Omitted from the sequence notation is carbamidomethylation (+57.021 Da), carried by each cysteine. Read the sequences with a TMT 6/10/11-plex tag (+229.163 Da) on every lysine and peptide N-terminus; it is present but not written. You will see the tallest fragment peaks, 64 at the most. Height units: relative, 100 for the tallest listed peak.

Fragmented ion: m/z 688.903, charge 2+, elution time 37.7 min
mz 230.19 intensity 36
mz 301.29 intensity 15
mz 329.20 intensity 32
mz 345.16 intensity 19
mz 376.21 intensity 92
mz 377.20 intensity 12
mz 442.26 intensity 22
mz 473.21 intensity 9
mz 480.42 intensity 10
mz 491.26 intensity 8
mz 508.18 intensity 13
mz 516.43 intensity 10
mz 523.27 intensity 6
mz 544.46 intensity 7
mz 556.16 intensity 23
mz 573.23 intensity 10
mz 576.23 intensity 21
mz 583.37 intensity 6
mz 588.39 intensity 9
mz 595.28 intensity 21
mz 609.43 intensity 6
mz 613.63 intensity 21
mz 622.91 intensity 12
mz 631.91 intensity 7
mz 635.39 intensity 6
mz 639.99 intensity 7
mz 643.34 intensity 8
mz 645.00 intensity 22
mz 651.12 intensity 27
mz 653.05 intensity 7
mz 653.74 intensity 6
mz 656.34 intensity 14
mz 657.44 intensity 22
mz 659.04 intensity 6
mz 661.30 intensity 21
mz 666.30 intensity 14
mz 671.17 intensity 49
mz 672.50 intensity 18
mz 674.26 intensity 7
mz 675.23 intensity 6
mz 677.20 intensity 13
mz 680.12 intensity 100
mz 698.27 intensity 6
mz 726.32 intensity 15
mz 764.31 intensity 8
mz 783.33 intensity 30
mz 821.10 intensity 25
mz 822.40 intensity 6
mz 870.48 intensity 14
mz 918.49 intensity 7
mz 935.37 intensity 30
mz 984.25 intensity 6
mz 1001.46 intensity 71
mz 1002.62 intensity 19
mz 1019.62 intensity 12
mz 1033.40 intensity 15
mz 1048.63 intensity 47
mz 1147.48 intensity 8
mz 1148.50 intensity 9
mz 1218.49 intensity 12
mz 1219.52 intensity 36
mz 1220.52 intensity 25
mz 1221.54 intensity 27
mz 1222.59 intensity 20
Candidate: VLNGICDK
Confidence: 99%
Explained intensity: 46%
Bond coverage: 7 of 7
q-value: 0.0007
Order taken from the database: none
Fragment annotation:
mz,ion
301.29,a1
329.20,b1
376.21,y1
377.20,y1 13C
442.26,b2
473.21,y2-H2O
491.26,y2
556.16,b3
595.28,b4-H2O
651.12,y3
680.12,prec-H2O(2+)
726.32,b5
764.31,y4
918.49,y6-NH3
935.37,y6
984.25,b7-NH3
1001.46,b7
1002.62,b7 13C
1048.63,y7

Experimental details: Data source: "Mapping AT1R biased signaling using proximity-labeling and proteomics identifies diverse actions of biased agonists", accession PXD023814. The specimen is from Homo sapiens. Doxycycline-induced AT1R-APEX cells, biotin-phenol/H2O2 labeling, TCA precipitation, streptavidin enrichment, LysC/trypsin on-bead digestion, SL-TMT labeling and pooling, Sep-Pak C18; Orbitrap Fusion / Fusion Lumos LC-MS/MS. Experimental condition: material: cells (streptavidin-enriched proximity-labeled proteins); genotype: doxycycline-inducible AT1R-APEX overexpression; extract: biotin-streptavidin enrichment; method: TMT multiplexed labeling, Orbitrap. Proteins were subjected to digestion with trypsin. Fragmented using CID. Fragment masses are of low resolution, good to about 0.5 m/z.